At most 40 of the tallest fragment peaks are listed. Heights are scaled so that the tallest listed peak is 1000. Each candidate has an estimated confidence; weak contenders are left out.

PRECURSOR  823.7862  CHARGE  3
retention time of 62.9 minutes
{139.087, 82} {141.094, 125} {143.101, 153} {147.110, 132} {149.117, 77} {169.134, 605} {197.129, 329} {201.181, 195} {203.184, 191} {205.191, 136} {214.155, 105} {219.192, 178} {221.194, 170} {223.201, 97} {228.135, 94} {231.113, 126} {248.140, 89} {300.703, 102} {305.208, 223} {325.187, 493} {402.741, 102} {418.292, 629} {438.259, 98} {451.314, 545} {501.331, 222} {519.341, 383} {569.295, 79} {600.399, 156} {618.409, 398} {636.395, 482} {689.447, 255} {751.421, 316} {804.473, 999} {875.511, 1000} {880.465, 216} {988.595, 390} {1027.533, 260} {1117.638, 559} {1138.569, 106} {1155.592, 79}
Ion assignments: y1 451.314 | y3 636.395 | y4 751.421 | y5 880.465 | y6 1027.533 | y7 1155.592 | b1 418.292 | b2 519.341 | b3 618.409 | b4 689.447 | b5 804.473 | b6 875.511 | b7 988.595 | b8 1117.638 | y7-NH3 1138.569 | y7-H2O++ 569.295 | b2-H2O 501.331 | b3-H2O 600.399 | internal-PV-CO 169.134 | internal-PV 197.129 | internal-VQ 228.135 | internal-PVQ 325.187
Suggested sequence: [+304.2054]-LTVADALEPVQFEDGQK[+304.2054] as its M+1 isotope
Reliability: strong, 90%
Modifications: an iTRAQ 8-plex tag on the N-terminus and an iTRAQ 8-plex tag on K17 | Formula: C96[13C]14H178N26[15N]2O35 | Calculated monoisotopic mass: 2467.3420 Da | Explained intensity: 78% | Bonds covered: 14 of 16 | Residues the ladder does not order: P9-V10, G15-Q16

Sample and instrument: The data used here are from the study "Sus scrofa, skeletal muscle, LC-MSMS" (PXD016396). The sample under study is from Sus scrofa domesticus. Experimental condition: run type: fraction series; strain: Duroc x Landrace x Large White crossbred; material: longissimus dorsi skeletal muscle; multiplexed diets: control (1.31% lysine), lysine deficiency (0.83% lysine), lysine rescue, pooled reference; fraction: 10. The proteins had been digested by trypsin. Note that the data were acquired on Orbitrap Fusion with HCD fragmentation.